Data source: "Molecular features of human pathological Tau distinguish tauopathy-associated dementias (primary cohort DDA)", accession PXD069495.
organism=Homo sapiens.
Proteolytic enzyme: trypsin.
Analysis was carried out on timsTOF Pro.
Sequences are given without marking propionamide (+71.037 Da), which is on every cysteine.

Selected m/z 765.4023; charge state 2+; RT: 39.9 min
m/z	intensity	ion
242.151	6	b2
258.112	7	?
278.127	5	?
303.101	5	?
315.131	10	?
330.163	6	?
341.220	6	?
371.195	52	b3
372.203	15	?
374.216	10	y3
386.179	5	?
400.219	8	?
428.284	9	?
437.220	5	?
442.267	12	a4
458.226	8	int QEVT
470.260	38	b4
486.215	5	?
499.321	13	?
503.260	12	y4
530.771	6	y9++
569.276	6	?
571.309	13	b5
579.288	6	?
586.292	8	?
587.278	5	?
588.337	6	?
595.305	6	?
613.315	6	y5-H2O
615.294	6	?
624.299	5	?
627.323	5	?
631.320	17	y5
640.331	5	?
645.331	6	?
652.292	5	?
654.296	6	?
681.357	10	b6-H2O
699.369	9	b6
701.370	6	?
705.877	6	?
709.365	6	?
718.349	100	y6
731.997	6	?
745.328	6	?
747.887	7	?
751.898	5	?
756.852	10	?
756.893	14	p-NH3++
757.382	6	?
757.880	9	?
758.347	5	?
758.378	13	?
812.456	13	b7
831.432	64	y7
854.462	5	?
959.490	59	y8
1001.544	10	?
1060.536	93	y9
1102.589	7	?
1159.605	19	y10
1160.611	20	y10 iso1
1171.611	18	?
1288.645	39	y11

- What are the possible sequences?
  LQEVTQLSQEAQR
How sure: 99%
Alternatives: nothing close